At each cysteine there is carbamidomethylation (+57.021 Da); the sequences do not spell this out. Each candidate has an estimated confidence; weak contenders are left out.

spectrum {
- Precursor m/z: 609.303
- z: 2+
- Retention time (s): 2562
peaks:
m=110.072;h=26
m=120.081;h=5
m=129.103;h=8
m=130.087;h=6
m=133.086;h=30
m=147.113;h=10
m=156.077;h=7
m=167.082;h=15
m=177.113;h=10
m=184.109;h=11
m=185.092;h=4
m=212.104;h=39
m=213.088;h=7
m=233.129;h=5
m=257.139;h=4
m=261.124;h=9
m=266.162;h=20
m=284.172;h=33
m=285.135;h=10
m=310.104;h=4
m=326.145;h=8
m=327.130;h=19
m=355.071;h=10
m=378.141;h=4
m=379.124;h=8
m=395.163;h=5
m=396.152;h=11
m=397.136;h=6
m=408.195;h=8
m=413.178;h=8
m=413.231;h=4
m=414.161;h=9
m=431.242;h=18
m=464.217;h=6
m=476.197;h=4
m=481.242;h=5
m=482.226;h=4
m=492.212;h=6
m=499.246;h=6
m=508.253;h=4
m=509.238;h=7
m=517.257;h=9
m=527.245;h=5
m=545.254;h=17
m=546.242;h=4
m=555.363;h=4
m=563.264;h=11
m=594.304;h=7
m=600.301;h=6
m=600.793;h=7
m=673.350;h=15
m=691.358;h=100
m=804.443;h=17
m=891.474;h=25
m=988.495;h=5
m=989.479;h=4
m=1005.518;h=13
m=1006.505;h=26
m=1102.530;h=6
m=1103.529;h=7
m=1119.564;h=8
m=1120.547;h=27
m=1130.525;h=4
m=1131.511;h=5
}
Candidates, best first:
#1 PNN(deam)SLPYFHK	0.90
#2 PN(deam)NSLPYFHK	0.10
Same sequence; the site is what is uncertain.
Modifications: deamidation on N3; Monoisotopic mass: 1216.5877 Da; Matched intensity: 70%; Cleavages seen: 9 of 9; Source protein: Signal peptide peptidase-like 2B (SPPL2B, Q8TCT7); Taxon: Homo sapiens
Peak annotations, assuming the first:
| m/z | ion |
|---|---|
| 110.072 | H immonium |
| 120.081 | F immonium |
| 129.103 | y1-H2O |
| 130.087 | y1-NH3 |
| 147.113 | y1 |
| 184.109 | a2 |
| 212.104 | b2 |
| 233.129 | PY-CO internal |
| 257.139 | FH-CO internal |
| 261.124 | PY internal |
| 266.162 | y2-H2O |
| 284.172 | y2 |
| 285.135 | FH internal |
| 310.104 | b3-NH3 |
| 327.130 | b3 |
| 396.152 | b4-H2O |
| 397.136 | b4-NH3 |
| 408.195 | PYF internal |
| 413.231 | y3-H2O |
| 414.161 | b4 |
| 431.242 | y3 |
| 509.238 | b5-H2O |
| 527.245 | b5 |
| 545.254 | PYFH internal |
| 594.304 | y4 |
| 600.301 | parent-H2O²⁺ |
| 600.793 | parent-NH3²⁺ |
| 691.358 | y5 |
| 804.443 | y6 |
| 891.474 | y7 |
| 988.495 | y8-H2O |
| 989.479 | y8-NH3 |
| 1006.505 | y8 |
| 1102.530 | y9-H2O |
| 1103.529 | y9-H2O isotope |
| 1120.547 | y9 |

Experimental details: The material is from Homo sapiens. These are HCD spectra.